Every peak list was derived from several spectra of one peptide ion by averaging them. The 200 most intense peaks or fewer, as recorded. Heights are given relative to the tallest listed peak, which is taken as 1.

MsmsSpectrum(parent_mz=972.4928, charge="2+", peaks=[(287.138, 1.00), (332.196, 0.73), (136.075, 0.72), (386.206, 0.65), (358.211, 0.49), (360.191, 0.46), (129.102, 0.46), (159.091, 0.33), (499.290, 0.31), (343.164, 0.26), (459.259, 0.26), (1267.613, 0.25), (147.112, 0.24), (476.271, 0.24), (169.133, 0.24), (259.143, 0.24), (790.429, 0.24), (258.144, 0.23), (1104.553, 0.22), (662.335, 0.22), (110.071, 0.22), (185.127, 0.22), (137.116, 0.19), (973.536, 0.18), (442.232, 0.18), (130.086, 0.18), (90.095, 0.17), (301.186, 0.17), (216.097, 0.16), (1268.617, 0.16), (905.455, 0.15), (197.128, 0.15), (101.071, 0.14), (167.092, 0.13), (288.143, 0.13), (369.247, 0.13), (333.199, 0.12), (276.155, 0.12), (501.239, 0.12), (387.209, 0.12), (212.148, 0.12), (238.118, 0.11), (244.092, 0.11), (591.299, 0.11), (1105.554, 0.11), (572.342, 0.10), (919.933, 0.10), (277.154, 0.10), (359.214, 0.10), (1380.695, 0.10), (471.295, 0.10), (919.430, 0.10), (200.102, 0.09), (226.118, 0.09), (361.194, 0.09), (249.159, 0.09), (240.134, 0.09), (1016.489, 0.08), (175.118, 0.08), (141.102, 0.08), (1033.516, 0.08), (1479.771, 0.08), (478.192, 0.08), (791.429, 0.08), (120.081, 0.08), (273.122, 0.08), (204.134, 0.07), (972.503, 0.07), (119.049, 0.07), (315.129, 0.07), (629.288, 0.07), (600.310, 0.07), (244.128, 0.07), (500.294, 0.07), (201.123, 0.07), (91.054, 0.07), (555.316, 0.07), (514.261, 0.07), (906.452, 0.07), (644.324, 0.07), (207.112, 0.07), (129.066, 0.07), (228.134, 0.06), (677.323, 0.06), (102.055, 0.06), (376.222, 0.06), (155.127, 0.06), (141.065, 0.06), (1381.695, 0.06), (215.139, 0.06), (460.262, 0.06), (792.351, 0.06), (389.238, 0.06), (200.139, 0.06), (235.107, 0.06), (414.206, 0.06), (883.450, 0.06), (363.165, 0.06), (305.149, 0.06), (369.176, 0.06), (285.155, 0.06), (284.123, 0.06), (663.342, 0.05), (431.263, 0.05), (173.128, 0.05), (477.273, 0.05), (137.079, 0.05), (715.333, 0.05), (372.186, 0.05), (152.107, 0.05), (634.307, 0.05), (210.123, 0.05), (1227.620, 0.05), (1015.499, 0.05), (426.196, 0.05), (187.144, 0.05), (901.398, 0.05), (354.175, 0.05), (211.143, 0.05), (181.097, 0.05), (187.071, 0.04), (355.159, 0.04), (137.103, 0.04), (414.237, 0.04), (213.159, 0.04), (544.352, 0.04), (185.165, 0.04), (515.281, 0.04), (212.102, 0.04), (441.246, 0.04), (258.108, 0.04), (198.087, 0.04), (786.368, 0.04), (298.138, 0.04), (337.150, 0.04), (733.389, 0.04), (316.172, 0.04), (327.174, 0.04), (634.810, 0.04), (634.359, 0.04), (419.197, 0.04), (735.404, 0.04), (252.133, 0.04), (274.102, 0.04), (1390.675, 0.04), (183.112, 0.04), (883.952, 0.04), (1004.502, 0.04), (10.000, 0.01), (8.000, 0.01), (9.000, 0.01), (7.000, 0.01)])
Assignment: MLY(cam)VIYAQDKADSLEK - 0.99
Molecular formula: C87H138N20O28S; Calculated mass: 1942.9710 Da; Explained intensity: 30%; Bonds covered: 13 of 15; Source protein: Protein YciI (yciI, P0AB55); Taxon: Escherichia coli; Stretches of unproven order: M1-Y3
Marked peaks: 147.112 y1+, 276.155 y2+, 389.238 y3+, 476.271 y4+, 591.299 y5+, 662.335 y6+, 790.429 y7+, 905.455 y8+, 1033.516 y9+, 1104.553 y10+, 1267.613 y11+, 634.307 y11++, 1380.695 y12+, 1479.771 y13+, 129.102 y1-H2O+, 130.086 y1-NH3+, 258.144 y2-H2O+, 644.324 y6-H2O+, 1015.499 y9-H2O+, 1016.489 y9-NH3+, 972.503 p++, 274.102 int. ADS, 315.129 int. AQD, 363.165 int. YAQ, 372.186 int. QDK, 376.222 int. VIY, 478.192 int. YAQD, 101.071 Imm-Q, 102.055 Imm-E, 136.075 Imm-Y, 137.079 Imm-Y 13C, 477.273 y4+ 13C, 634.810 y11++ 13C, 663.342 y6+ 13C, 791.429 y7+ 13C, 906.452 y8+ 13C, 1105.554 y10+ 13C, 1268.617 y11+ 13C, 1381.695 y12+ 13C

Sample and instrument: Sample origin: Escherichia coli. Fragmentation technique: HCD.